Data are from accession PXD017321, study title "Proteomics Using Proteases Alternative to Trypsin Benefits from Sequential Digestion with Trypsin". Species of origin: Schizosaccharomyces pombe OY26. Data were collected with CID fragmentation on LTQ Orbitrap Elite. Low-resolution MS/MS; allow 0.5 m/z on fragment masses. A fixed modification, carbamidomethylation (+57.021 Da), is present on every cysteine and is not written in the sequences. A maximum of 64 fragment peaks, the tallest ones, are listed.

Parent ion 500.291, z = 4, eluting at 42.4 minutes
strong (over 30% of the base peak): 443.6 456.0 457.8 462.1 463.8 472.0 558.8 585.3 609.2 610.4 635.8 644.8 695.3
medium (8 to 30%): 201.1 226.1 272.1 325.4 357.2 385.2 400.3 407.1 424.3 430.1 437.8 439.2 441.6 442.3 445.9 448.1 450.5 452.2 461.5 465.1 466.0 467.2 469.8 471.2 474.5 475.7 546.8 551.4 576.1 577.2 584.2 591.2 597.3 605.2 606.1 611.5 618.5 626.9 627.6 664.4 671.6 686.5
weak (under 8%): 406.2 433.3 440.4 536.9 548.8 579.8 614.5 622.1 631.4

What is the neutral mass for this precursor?
Applying (m/z − 1.00728) × 4 yields 1997.135 Da.

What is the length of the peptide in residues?
17 residues in total.

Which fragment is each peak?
{"558.8": "y(9)²⁺", "609.2": "y(10)²⁺", "644.8": "y(11)²⁺", "695.3": "y(12)²⁺", "463.8": "y(12)³⁺", "272.1": "b(2)", "385.2": "b(3)", "442.3": "b(8)²⁺", "536.9": "b(14)³⁺", "433.3": "b(8)-H2O²⁺", "357.2": "a(3) or b(10)³⁺"}

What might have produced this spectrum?
DRIPKTATGKVQRRLVC
Certainty: 0.99
Other possibilities: none

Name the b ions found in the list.
b2, b3, b8 and b14.

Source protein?
Oxalate--CoA ligase (pcs60, O74976), residues 485 to 501.

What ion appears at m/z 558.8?
m/z 558.8 is assigned as y(9)²⁺, that is, the last 9 residues (GKVQRRLVC), charge 2+.

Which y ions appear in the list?
y9, y10, y11 and y12.